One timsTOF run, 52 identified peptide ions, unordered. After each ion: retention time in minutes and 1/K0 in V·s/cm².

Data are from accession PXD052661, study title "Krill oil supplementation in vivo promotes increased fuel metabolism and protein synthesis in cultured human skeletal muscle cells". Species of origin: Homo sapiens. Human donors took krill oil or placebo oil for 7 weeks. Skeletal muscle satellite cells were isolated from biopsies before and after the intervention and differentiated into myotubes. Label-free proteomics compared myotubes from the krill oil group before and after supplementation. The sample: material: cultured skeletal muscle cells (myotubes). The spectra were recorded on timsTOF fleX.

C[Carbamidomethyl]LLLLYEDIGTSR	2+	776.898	43.6	0.930
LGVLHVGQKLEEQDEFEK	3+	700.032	24.4	0.897
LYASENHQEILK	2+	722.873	14.0	0.931
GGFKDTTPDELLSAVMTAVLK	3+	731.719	61.3	0.914
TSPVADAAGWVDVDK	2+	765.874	31.8	0.920
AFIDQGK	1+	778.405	11.2	1.163
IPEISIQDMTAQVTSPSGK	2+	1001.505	40.4	1.054
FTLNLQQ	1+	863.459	32.3	1.238
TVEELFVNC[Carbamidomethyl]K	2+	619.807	25.7	0.856
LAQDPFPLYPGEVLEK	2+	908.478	44.5	1.009
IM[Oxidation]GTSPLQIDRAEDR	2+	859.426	27.7	0.987
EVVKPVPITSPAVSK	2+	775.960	20.9	0.932
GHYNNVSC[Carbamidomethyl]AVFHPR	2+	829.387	13.8	0.990
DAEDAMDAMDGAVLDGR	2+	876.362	36.0	0.969
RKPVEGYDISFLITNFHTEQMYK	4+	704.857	39.3	0.888
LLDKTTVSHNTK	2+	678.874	8.0	0.908
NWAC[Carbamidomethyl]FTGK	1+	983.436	20.1	1.267
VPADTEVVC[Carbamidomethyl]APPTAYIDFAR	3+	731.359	41.5	0.917
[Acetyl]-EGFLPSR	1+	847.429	32.6	1.215
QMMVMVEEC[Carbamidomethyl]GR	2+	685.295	23.0	0.872
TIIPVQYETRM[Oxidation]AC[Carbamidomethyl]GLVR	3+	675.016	42.1	0.856
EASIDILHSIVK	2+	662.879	34.7	0.897
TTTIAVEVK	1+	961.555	17.2	1.274
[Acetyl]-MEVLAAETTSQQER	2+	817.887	38.2	0.991
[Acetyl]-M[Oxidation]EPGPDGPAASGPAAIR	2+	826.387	23.7	0.970
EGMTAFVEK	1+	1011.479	19.5	1.271
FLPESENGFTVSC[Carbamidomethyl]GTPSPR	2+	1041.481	29.0	1.051
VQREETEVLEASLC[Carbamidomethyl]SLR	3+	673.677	31.7	0.858
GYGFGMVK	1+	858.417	21.6	1.225
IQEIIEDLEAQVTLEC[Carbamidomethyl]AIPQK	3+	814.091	52.6	0.937
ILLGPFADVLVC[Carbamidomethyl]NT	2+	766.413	59.5	0.947
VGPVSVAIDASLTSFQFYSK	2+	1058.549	54.1	1.099
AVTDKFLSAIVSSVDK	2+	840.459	44.6	1.019
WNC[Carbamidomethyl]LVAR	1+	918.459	17.5	1.259
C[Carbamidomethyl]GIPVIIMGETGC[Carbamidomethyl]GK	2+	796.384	35.4	0.943
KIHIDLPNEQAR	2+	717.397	17.0	0.910
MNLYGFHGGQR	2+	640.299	17.6	0.863
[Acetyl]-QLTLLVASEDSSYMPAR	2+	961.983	45.6	1.142
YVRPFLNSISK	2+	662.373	21.2	0.886
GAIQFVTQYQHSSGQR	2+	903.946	21.2	1.066
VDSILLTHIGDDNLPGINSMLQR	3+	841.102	48.6	0.878
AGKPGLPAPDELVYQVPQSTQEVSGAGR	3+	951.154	33.7	0.928
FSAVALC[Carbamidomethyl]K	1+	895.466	18.9	1.262
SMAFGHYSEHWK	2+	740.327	16.9	0.946
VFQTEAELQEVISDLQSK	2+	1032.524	52.3	1.061
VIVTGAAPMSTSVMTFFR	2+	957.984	49.9	1.035
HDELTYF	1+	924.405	26.2	1.261
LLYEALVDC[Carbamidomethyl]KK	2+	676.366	25.1	0.925
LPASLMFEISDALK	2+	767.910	52.5	0.955
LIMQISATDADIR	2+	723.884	31.8	0.920
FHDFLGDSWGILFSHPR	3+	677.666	47.6	0.877
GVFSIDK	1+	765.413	14.9	1.150